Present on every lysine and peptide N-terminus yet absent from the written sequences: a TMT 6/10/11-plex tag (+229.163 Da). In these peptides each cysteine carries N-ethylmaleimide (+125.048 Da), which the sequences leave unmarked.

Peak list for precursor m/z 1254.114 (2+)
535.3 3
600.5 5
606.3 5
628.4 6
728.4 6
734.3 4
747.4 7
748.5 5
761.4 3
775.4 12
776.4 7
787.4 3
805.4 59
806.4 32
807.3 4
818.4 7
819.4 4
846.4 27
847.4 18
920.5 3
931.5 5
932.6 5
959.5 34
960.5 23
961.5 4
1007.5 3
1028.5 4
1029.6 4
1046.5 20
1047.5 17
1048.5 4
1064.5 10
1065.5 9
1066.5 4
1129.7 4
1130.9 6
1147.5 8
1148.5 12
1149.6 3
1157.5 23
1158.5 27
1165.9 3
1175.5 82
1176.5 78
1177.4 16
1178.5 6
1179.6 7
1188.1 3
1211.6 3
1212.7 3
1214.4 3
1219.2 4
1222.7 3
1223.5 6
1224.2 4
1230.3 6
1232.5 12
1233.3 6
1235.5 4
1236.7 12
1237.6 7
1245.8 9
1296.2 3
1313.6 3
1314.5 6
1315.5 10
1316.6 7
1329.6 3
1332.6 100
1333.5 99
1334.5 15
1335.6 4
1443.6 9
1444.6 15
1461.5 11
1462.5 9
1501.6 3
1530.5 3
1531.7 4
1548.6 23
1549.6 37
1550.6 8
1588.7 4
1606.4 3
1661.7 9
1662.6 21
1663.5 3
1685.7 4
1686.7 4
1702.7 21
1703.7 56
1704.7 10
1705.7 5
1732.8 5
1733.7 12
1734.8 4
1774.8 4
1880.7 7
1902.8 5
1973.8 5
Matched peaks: 535.3 = y5; 606.3 = y6 +A; 734.3 = y8 +GA; 805.4 = y9 +A; 920.5 = y10 +D; 1007.5 = y11 +S; 1064.5 = y12 +G; 1235.5 = y14 +GN; 1332.6 = y15 +P; 1461.5 = y16 +E; 1548.6 = y17 +S; 1661.7 = y18 +L; 1732.8 = y19 +A; 628.4 = b3 +IGC; 775.4 = b4 +F; 846.4 = b5 +A; 959.5 = b6 +L; 1046.5 = b7 +S; 1175.5 = b8 +E; 1329.6 = b10 +PG; 1702.7 = b14; 787.4 = y9-H2O; 1314.5 = y15-H2O; 1315.5 = y15-NH3; 1444.6 = y16-NH3; 1531.7 = y17-NH3; 1028.5 = b7-H2O; 1157.5 = b8-H2O; 1158.5 = b8-NH3; 1685.7 = b14-NH3; 747.4 = a4; 818.4 = a5; 931.5 = a6; 1147.5 = a8; 1443.6 = b11 or y16-H2O; 1245.8 = precursor-NH3 2+; 776.4 = b4 13C; 806.4 = y9 13C; 847.4 = b5 13C; 960.5 = b6 13C; 1047.5 = b7 13C; 1316.6 = y15-NH3 13C; 1333.5 = y15 13C; 1462.5 = y16 13C; 1686.7 = b14-NH3 13C
Possible peptides:
1. IGCFALSEPGNGSDAGAASTTAR - 99%
Modified residues: only the fixed ones
Molecular formula: C102[13C]4H168N29[15N]O38S
Intensity explained: 63%
Backbone bonds with an ion: 15 of 22
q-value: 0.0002

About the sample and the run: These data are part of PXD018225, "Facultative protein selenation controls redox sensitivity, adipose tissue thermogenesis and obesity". Sample: Mus musculus. Protease for the digest: trypsin. The instrument was LTQ Orbitrap Velos, and the fragmentation method was CID. Expect fragment mass errors of up to 0.5 m/z.